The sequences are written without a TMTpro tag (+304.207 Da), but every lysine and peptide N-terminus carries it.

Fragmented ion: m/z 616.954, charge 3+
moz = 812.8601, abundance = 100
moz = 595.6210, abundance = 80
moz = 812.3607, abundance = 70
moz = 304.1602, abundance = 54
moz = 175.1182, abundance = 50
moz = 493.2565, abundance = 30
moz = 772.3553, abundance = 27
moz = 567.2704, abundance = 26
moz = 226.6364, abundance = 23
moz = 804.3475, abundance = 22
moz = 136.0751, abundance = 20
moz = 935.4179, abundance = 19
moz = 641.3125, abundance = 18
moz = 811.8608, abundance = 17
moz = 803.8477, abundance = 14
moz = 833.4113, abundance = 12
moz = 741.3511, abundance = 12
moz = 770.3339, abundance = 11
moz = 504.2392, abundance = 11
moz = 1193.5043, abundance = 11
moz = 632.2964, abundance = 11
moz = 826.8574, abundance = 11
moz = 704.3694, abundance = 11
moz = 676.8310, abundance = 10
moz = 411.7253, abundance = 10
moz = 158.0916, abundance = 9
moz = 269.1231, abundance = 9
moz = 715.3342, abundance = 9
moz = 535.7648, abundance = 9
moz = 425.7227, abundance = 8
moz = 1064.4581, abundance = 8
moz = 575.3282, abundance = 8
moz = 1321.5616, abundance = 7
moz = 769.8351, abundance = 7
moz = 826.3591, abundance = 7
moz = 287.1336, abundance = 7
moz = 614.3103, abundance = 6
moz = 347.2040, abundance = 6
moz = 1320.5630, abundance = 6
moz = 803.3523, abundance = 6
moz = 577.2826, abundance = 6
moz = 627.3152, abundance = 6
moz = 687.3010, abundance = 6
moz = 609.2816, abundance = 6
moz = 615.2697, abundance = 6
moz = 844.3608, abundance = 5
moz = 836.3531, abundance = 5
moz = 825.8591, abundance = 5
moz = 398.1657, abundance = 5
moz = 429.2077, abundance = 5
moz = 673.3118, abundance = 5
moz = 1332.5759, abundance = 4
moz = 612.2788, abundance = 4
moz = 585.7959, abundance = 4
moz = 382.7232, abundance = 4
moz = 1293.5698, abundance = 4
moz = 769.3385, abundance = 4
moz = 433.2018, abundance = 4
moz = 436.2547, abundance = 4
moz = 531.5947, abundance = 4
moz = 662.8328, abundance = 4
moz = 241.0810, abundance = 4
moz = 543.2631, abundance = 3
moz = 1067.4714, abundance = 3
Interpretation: MREEYGM[Oxidation]QAEER (prob. 99%)
Backbone bonds with an ion: 9 of 11; Protein: Synemin (Synm, Q70IV5); Protein's organism: Mus musculus; Stretches of unproven order: R2-E4
Assigned peaks: [(136.0751, "immonium Y"), (158.0916, "y1-17"), (175.1182, "y1"), (287.1336, "y2-17"), (304.1602, "y2"), (425.7227, "b4^2+"), (433.2018, "y3"), (436.2547, "b1"), (504.2392, "y4"), (535.7648, "b6^2+"), (575.3282, "b2-17"), (595.6210, "precursor-64^3+"), (609.2816, "b7^2+"), (615.2697, "y5-17"), (632.2964, "y5"), (673.3118, "b8^2+"), (704.3694, "b3-17"), (715.3342, "y6-64"), (772.3553, "y7-64"), (833.4113, "b4-17"), (836.3531, "y7"), (935.4179, "y8-64"), (1064.4581, "y9-64"), (1193.5043, "y10-64")]

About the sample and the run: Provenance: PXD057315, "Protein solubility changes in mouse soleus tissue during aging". Source species: Mus musculus. The study examines how protein solubility changes in mouse soleus muscle during aging, profiling soluble and insoluble (insolubilome) protein fractions. Samples were multiplexed with 18-plex TMT, so each run holds a mix of conditions; the runs are basic pH reverse phase fractions of one TMT mix. Sample conditions: run type: fraction series; material: soleus muscle; fraction: 30. Digestion: trypsin. Data were collected with HCD fragmentation on Orbitrap Exploris 480.